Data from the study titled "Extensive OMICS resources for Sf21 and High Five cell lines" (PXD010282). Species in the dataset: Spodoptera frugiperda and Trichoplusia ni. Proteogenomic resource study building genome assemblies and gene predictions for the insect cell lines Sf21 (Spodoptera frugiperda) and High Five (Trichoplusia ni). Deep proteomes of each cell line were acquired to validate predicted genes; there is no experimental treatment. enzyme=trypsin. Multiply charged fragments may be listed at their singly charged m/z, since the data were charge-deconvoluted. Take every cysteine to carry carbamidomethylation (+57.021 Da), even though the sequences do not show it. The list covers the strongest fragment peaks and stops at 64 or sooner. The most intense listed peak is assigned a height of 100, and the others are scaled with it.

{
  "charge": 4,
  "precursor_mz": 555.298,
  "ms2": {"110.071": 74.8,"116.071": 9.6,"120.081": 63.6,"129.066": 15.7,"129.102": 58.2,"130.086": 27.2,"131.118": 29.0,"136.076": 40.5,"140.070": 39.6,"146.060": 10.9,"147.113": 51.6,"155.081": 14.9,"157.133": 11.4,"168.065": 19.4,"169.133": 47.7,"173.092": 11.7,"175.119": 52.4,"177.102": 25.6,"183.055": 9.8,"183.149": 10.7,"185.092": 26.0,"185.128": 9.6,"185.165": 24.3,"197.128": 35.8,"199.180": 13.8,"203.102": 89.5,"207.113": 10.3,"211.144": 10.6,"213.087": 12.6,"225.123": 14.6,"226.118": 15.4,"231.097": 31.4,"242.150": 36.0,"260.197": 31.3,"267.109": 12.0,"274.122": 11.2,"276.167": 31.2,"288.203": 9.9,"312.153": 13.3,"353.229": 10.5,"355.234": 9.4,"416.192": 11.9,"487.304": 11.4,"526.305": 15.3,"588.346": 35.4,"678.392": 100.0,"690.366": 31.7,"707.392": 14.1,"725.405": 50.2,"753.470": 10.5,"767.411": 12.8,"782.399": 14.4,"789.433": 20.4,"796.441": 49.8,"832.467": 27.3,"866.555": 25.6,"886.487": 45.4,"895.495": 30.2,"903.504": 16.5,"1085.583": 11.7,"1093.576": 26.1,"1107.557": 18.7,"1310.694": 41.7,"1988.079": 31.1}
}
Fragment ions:
110.071	imm(H)
175.119	y1
203.102	a2
213.087	b2-H2O
226.118	int(PGA)
231.097	b2
288.203	y2
353.229	int(PVR)
416.192	int(PGAW[Trp->Kynurenin])
588.346	y5
678.392	int(PVRPID)
707.392	y6-H2O
725.405	y6
796.441	y7
1085.583	y9
1310.694	y12
1988.079	y18
Suggested sequence: TEPVRPIDPGAW[Trp->Kynurenin]VAHTQALR
Estimated probability: 85%
Lower-ranked matches: other, probability 15%
Molecular formula: C98H156N30O29 | Theoretical neutral mass: 2217.1654 Da | Matched intensity: 37% | Bond coverage: 8 of 19 | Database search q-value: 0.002 | Precursor neutral mass: 2217.163 Da